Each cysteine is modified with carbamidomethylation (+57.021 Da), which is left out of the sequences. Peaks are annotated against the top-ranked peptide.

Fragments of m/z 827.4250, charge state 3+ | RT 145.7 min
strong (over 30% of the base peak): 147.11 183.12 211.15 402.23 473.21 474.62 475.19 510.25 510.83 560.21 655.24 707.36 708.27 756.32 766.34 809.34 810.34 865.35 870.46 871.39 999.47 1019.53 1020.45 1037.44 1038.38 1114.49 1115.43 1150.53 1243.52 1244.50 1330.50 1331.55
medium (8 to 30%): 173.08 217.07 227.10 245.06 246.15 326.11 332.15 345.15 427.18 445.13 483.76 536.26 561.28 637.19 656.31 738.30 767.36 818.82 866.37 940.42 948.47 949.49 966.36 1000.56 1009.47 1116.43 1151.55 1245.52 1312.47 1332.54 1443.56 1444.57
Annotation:
- y1, 147.11
- y2, 246.15
- y3, 345.15
- y3^2, 173.08
- y4, 402.23
- y5, 473.21
- y6, 560.21
- y7, 707.36
- y8, 870.46
- y9, 999.47
- y10, 1114.49
- y11, 1243.52
- y12, 1330.50
- y13, 1443.56
- b2, 211.15
- b5, 536.26
- b6, 637.19
- b7, 766.34
- b8, 865.35
- b9, 966.36
- b9^2, 483.76
- b10, 1037.44
- b11, 1150.53
- b9-H2O, 948.47
- b10-H2O, 1019.53
- a2, 183.12
- a7, 738.30
- a10, 1009.47
- y6+i, 561.28
- y7+i, 708.27
- b7+i, 767.36
- y8+i, 871.39
- b9-H2O+i, 949.49
- y9+i, 1000.56
- b10+i, 1038.38
- y10+i, 1115.43
- b11+i, 1151.55
- y11+i, 1244.50
- y12+i, 1331.55
- y13+i, 1444.57
Match: PIPLDTEVTALSEDEYFSAGVVK, 90%
Modifications: none; Error: +6.5 ppm; Observed mass: 2479.253 Da; Cleavage: one end was not made by the enzyme; Residues whose order the peaks leave open: P1-I2, P3-D5

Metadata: Organism of origin: Mus musculus. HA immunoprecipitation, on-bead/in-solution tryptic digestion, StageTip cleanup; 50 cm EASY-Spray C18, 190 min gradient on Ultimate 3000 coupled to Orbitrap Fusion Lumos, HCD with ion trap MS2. Proteolytic enzyme: trypsin. How were the spectra acquired? On Orbitrap Fusion Lumos, using HCD. Fragments were measured at unit resolution, so match them within 0.5 m/z.